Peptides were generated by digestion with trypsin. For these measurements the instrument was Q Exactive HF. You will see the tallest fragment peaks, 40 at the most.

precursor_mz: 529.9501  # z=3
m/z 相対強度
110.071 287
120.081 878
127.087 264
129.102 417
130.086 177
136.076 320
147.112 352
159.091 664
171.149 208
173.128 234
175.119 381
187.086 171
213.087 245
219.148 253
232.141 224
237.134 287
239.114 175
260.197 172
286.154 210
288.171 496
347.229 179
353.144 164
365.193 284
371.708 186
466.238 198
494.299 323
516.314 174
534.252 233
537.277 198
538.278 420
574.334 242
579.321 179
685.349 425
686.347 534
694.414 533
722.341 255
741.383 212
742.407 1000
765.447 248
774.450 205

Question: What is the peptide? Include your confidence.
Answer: {"VHQLEDTASLFSLK": 0.99}

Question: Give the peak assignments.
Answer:
| m/z | ion |
|---|---|
| 147.112 | y1 |
| 260.197 | y2 |
| 347.229 | y3 |
| 494.299 | y4 |
| 694.414 | y6 |
| 765.447 | y7 |
| 237.134 | b2 |
| 365.193 | b3 |
| 722.341 | b6 |
| 129.102 | y1-H2O |
| 130.086 | y1-NH3 |
| 110.071 | imm H |
| 120.081 | imm F |

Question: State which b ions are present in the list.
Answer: b2, b3 and b6.

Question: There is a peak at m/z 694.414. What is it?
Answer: The signal at m/z 694.414 corresponds to y6, namely the last 6 residues (SLFSLK), charge 1+.